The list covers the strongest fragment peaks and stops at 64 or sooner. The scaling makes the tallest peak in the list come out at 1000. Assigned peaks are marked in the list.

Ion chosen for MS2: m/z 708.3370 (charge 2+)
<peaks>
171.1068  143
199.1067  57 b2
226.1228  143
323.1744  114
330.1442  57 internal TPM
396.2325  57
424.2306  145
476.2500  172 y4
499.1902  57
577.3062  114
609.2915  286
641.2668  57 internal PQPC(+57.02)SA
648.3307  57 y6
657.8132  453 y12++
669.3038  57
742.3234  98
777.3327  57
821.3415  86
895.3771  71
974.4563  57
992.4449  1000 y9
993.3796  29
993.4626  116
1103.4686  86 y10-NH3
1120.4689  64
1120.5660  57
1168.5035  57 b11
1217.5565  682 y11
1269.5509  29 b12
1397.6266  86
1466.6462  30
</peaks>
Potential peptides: {"TPPQPC(+57.02)SATPMTK": 0.99}
Mods: carbamidomethylation on C6; Molecular formula: C59H98N16O20S2; Precursor mass error: +0.7 ppm; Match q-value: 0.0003; Precursor neutral mass: 1414.659 Da; Order taken from the database: P3-Q4, P5-S7, A8-T9, P10-M11

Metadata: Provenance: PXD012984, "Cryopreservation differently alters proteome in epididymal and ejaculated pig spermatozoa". The sample under study is from Sus scrofa domesticus. Sample details: material: spermatozoa. The protein sample was treated with trypsin for digestion. The mass spectrometer used for acquisition was TripleTOF 5600.